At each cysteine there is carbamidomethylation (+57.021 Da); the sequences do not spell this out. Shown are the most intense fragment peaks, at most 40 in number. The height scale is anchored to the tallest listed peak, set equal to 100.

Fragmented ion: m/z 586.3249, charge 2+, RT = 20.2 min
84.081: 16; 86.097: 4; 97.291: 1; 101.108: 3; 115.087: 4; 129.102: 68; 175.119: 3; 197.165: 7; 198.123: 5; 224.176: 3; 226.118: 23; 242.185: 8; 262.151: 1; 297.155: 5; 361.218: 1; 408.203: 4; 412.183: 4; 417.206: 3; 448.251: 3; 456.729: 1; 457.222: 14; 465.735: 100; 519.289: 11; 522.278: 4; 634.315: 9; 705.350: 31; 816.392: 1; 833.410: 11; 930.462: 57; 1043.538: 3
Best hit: KIPQADASVSR
Probability: 0.99
Molecular formula: C49H86N16O17; Theoretical neutral mass: 1170.6357 Da; Precursor mass error: -0.4 ppm; Share of listed intensity explained: 80%; Cleavages seen: 10 of 10; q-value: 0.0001; Taxon: Toxoplasma gondii; Observed mass: 1170.635 Da
Interpreted peaks: [(84.081, "imm K-NH3"), (86.097, "imm L/I"), (101.108, "a1+"), (175.119, "y1+"), (198.123, "int(PQ-CO)"), (224.176, "b2-H2O+"), (226.118, "int(PQ)"), (242.185, "b2+"), (262.151, "y2+"), (297.155, "int(PQA)"), (361.218, "y3+"), (408.203, "y8-H2O++"), (412.183, "int(PQAD)"), (417.206, "y8++"), (448.251, "y4+"), (456.729, "y9-H2O++"), (457.222, "y9-NH3++"), (465.735, "y9++"), (519.289, "y5+"), (522.278, "y10++"), (634.315, "y6+"), (705.350, "y7+"), (833.410, "y8+"), (930.462, "y9+"), (1043.538, "y10+")]

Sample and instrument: The analysed material came from Toxoplasma gondii GT1. Protease used: trypsin. Instrument used: Q Exactive Plus.